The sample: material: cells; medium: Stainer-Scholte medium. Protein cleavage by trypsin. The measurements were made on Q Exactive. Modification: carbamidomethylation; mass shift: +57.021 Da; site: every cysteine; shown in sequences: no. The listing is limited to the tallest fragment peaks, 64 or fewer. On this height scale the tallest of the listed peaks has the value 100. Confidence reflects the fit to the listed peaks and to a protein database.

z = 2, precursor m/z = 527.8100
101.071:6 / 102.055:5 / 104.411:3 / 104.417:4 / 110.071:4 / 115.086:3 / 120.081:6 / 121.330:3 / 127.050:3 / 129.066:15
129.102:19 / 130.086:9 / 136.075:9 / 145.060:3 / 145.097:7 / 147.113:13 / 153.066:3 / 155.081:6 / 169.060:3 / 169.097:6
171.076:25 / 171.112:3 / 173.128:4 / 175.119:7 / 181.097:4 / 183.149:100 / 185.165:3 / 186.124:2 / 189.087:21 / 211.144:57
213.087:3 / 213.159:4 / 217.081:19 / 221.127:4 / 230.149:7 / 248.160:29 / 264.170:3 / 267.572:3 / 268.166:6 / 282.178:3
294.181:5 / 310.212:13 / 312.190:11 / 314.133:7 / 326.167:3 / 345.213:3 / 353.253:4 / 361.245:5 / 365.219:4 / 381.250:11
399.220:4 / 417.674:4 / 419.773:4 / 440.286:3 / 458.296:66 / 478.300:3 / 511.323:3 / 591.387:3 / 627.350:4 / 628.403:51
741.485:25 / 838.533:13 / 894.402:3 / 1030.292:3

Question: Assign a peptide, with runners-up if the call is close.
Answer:
- TDPLVAPLTK - 99%

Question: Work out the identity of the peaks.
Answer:
  129.102 y1-18
  130.086 y1-17
  147.113 y1
  169.097 internal AP
  171.112 internal VA
  183.149 internal PL-28
  185.165 internal LV-28
  189.087 a2
  211.144 internal PL
  213.087 internal DP
  213.159 internal LV
  217.081 b2
  230.149 y2-18
  248.160 y2
  268.166 internal VAP
  282.178 internal APL
  294.181 internal PLT-18
  310.212 internal PLV
  312.190 internal PLT
  314.133 b3
  361.245 y3
  381.250 internal PLVA
  419.773 y8(2+)
  440.286 y4-18
  458.296 y4
  478.300 internal PLVAP
  511.323 y5-18
  591.387 internal PLVAPL
  628.403 y6
  741.485 y7
  838.533 y8

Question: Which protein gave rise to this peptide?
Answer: serine-type D-Ala-D-Ala carboxypeptidase (L490_5024, A0ABR4RFS0), residues 364 to 373.

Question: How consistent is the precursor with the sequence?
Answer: Error -1.5 ppm vs. calculated m/z 527.8108.

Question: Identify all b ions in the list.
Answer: b2 and b3.